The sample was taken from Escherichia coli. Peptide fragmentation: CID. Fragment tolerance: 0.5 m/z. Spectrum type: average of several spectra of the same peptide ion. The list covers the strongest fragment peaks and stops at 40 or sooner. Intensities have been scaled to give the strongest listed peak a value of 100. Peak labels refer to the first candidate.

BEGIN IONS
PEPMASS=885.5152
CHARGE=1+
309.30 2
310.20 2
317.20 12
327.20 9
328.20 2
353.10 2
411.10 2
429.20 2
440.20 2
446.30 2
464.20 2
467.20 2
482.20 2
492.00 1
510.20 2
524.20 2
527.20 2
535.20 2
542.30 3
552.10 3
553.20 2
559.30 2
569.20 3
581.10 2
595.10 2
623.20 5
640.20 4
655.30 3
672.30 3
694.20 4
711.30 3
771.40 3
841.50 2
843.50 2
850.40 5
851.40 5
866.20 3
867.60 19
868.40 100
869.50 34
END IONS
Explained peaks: 317.20 y3, 327.20 b3, 672.30 y6, 771.40 y7, 868.40 p-17
Candidate: NVLIEAAR
Est. probability: 99%
PTMs: none; Molecular formula: C38H68N12O12; Theoretical neutral mass: 884.5080 Da; Explained intensity: 49%; Backbone bonds with an ion: 4 of 7; Protein's organism: Escherichia coli